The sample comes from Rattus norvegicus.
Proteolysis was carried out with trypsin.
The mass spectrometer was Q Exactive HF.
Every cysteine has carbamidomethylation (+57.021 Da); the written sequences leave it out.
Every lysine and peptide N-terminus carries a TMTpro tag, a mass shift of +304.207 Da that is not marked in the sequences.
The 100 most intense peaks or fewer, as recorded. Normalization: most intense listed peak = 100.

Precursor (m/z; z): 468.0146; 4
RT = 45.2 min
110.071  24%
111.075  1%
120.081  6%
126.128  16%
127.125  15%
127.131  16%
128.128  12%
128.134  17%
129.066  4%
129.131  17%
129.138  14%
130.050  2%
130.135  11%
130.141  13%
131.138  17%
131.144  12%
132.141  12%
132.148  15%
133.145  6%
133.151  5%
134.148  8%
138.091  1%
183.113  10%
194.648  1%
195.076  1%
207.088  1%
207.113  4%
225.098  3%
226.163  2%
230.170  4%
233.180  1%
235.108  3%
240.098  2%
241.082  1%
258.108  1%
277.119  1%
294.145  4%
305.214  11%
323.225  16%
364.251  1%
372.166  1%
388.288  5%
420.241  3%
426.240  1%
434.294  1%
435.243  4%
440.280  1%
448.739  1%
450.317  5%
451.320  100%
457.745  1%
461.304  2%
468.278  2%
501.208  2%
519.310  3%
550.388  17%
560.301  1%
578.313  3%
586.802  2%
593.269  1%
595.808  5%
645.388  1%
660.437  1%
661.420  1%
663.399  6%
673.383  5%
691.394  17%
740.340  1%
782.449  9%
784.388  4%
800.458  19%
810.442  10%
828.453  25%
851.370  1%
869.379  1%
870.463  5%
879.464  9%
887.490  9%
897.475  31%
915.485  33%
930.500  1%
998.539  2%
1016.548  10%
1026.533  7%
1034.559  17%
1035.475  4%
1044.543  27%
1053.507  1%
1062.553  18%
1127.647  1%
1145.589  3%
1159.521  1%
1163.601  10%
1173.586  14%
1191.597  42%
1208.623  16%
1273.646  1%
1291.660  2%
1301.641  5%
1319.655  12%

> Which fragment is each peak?
y1 at 451.320; y1 2+ at 226.163; y2 at 550.388; b3 at 578.313; b4 at 691.394; b5 at 828.453; b6 at 915.485; b7 at 1062.553; b8 at 1191.597; b9 at 1319.655; y1-NH3 at 434.294; y3-H2O at 660.437; y3-NH3 at 661.420; b3-H2O at 560.301; b4-H2O at 673.383; b5-H2O at 810.442; b6-H2O at 897.475; b7-H2O at 1044.543; b8-H2O at 1173.586; b9-H2O at 1301.641; a4 at 663.399; a5 at 800.458; a6 at 887.490; a7 at 1034.559; a8 at 1163.601; a9 at 1291.660; int. HS-H2O at 207.088; int. SF-CO at 207.113; int. HS at 225.098; int. SF at 235.108; int. EQ-H2O at 240.098; int. EQ at 258.108; int. FE at 277.119; int. HSF at 372.166; int. HSFE at 501.208; imm. H at 110.071; imm. F at 120.081; tag ion at 305.214; reporter at 126.128; reporter at 127.125; reporter at 127.131; reporter at 128.128; reporter at 128.134; reporter at 129.131; reporter at 129.138; reporter at 130.135; reporter at 130.141; reporter at 131.138; reporter at 131.144; reporter at 132.141; reporter at 132.148; reporter at 133.145; reporter at 133.151; reporter at 134.148; imm. H M+1 at 111.075

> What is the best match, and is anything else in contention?
ESGLHSFEQVK
Confidence in the match: 99%

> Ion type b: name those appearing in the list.
b3, b4, b5, b6, b7, b8 and b9.

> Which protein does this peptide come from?
Long-chain-fatty-acid--CoA ligase 6 (Acsl6, P33124), residues 644 to 654.

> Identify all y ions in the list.
y1 and y2.

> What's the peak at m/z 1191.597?
At m/z 1191.597: b8, corresponding to the first 8 residues (ESGLHSFE), charge 1+.